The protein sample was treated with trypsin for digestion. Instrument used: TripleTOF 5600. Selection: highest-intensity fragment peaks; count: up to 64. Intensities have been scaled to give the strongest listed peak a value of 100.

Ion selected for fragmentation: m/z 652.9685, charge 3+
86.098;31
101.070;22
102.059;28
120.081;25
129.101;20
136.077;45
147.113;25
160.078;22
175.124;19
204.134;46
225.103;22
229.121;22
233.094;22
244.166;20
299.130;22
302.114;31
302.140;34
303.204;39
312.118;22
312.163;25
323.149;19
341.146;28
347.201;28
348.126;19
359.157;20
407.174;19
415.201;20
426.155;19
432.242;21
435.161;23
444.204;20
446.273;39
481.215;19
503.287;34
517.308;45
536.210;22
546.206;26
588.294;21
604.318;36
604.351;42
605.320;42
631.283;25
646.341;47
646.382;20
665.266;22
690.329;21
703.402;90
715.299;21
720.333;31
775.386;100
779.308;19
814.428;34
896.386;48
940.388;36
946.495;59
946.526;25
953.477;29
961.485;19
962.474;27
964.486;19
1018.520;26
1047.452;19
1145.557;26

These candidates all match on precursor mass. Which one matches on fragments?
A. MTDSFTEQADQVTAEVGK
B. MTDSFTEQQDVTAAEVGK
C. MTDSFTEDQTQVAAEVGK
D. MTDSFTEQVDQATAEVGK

Answer: A (MTDSFTEQADQVTAEVGK).

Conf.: 99%
Annotation:
* 147.113 = y1
* 204.134 = y2
* 303.204 = y3
* 432.242 = y4
* 503.287 = y5
* 703.402 = y7
* 946.495 = y9
* 233.094 = b2
* 348.126 = b3
* 435.161 = b4
* 940.388 = b8
* 814.428 = y8-NH3
* 665.266 = b6-H2O
* 341.146 = internal-TEQ-H2O
* 359.157 = internal-TEQ
* 101.070 = immonium Q
* 120.081 = immonium F